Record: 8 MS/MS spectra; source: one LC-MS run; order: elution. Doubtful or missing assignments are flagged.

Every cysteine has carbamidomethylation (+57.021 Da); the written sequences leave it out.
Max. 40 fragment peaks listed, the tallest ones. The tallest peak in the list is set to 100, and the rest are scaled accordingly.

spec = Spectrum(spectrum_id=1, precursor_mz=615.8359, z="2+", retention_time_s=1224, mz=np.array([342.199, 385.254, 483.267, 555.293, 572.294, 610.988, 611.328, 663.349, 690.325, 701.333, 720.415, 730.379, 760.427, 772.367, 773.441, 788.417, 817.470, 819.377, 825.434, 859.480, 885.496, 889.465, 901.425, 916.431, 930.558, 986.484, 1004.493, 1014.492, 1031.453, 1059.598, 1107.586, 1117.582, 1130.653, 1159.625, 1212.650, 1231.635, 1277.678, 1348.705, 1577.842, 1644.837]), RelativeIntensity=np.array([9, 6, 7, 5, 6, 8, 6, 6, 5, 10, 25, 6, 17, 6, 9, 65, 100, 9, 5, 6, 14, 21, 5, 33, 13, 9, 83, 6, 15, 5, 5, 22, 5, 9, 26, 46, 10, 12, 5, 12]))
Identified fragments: [(788.417, "y8"), (889.465, "y9"), (986.484, "y10-H2O"), (1004.493, "y10"), (1117.582, "y11")]
Candidate: ILDTPSAIDASK
Conf.: good
Intensity explained: 30%

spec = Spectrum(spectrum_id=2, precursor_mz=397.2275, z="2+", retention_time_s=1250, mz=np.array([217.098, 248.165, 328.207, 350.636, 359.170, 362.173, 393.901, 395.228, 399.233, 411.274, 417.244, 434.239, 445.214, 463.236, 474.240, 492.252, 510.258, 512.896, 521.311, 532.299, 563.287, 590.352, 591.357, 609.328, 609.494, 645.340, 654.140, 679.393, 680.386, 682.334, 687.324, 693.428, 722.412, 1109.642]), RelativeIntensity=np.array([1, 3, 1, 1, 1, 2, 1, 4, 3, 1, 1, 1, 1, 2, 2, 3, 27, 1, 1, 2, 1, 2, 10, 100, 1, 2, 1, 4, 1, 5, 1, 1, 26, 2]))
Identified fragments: [(248.165, "y2"), (362.173, "internal VDF"), (395.228, "y3"), (492.252, "y4-H2O"), (510.258, "y4"), (609.328, "y5"), (722.412, "y6")]
Candidate: ALVDFTK
Conf.: good
Intensity explained: 75%

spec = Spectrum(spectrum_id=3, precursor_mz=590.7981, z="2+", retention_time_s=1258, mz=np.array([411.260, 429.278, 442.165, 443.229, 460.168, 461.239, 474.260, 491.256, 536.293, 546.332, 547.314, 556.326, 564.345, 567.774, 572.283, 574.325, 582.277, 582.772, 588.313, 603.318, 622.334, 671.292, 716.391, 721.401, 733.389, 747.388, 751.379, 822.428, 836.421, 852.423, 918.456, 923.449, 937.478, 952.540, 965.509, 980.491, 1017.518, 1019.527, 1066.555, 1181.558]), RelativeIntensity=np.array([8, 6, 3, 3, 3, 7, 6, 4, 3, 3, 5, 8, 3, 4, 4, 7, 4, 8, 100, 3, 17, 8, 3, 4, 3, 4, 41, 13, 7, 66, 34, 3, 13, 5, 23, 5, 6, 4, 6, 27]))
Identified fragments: [(474.260, "y4"), (582.277, "prec-NH3++"), (603.318, "y5"), (716.391, "y6"), (918.456, "y8"), (1017.518, "y9")]
Candidate: YVSDLEEAVR
Conf.: fair

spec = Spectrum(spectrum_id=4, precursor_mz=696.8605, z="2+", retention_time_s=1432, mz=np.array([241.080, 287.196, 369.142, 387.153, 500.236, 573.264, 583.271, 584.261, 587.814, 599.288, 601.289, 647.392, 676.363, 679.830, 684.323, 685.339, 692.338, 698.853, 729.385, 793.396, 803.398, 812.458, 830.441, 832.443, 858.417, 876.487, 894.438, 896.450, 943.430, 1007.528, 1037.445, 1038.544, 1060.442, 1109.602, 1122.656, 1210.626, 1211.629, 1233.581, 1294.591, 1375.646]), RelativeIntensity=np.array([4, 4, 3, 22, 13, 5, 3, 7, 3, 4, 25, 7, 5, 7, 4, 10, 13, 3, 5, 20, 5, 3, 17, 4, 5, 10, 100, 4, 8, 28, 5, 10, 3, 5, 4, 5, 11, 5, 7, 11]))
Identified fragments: no ion series assigned
Candidate: not identified

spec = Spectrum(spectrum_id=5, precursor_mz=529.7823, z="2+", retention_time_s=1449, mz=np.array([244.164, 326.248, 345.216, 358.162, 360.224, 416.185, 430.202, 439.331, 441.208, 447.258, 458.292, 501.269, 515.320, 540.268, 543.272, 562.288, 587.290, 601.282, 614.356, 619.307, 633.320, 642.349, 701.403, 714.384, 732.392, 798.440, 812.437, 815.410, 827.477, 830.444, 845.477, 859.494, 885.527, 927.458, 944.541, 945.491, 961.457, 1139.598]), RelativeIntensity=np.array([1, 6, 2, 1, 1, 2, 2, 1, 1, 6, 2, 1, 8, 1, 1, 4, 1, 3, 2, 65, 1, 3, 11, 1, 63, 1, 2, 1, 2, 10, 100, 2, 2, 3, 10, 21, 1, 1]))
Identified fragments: no ion series assigned
Candidate: unassigned

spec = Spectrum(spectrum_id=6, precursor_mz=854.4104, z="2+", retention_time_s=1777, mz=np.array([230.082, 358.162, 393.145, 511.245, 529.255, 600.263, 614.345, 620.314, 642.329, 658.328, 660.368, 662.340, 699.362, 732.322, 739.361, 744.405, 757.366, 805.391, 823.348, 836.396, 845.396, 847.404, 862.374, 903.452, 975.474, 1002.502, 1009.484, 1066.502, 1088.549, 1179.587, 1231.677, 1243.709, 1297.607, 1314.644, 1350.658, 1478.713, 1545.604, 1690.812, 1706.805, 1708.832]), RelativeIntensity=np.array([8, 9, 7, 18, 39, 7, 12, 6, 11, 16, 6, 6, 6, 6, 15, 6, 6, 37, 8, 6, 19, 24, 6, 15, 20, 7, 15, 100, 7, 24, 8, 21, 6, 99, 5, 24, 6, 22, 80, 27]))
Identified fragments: no ion series assigned
Candidate: unidentified

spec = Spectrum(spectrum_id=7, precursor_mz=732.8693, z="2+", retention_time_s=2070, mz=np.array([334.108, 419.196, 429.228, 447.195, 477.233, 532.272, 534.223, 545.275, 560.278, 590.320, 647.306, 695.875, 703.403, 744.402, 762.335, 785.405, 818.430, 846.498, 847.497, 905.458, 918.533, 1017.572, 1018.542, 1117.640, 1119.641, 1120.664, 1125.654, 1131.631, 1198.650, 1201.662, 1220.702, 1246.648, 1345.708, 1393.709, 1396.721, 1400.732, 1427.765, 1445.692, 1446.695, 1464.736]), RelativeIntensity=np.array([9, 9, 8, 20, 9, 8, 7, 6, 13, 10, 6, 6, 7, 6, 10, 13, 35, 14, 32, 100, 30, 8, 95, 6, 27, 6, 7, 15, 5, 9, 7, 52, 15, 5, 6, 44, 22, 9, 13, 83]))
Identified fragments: no ion series assigned
Candidate: no reliable match

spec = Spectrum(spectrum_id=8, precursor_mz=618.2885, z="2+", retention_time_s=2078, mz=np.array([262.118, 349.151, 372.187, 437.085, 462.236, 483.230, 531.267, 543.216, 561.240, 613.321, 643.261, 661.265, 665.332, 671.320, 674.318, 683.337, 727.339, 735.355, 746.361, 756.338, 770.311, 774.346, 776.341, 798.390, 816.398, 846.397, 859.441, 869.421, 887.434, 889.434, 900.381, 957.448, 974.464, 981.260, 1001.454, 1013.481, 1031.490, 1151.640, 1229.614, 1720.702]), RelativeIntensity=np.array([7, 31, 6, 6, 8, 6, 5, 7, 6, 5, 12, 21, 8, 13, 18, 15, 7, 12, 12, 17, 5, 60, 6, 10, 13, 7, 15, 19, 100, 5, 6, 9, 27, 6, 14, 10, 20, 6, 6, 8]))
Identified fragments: no ion series assigned
Candidate: no reliable match

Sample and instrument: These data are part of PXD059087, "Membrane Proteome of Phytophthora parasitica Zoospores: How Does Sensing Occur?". Origin (species): Phytophthora nicotianae. The sample: material: zoospore flagella membrane fraction; time: zoospore stage; medium: V8 liquid medium, then 2% water agar for 7 days, zoospores released in water; extract: membrane-enriched (Mem-PER), SDS-PAGE gel band in-gel tryptic digest. Digestion protease: trypsin. Instrument: timsTOF Pro.